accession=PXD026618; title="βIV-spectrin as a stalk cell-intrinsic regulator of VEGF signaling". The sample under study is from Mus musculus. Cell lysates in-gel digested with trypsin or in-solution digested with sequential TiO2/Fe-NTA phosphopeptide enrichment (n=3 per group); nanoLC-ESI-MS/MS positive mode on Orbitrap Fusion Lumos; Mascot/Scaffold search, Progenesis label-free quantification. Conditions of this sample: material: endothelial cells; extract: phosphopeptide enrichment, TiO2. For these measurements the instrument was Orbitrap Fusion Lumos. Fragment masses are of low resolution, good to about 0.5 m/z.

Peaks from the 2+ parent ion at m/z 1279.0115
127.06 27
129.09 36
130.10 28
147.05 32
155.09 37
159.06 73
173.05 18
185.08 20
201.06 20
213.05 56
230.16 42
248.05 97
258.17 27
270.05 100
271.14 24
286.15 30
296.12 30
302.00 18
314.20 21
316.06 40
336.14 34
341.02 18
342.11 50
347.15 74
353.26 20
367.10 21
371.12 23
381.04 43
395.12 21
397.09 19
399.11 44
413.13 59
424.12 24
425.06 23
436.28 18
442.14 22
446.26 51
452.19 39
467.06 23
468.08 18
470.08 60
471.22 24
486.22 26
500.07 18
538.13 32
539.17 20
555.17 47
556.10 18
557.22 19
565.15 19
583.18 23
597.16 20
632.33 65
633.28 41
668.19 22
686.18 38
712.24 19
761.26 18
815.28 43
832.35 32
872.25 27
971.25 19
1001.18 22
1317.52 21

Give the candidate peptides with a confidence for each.
GPDEAIEDGEEGS(+79.97)EDDAEWVVTK
Reliability: 99%
Next best: none

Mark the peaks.
270.05,b3
248.05,y2
347.15,y3
159.06,Imm-W
632.33,y5
470.08,b5
446.26,y4
555.17,a6
399.11,b4
381.04,b4-H2O
452.19,b5-H2O
155.09,b2
129.09,y1-H2O
832.35,y7
147.05,y1
127.06,a2
471.22,b5 13C
583.18,b6
371.12,a4
442.14,a5
1317.52,y12-H3PO4
712.24,b7
565.15,b6-H2O
761.26,y6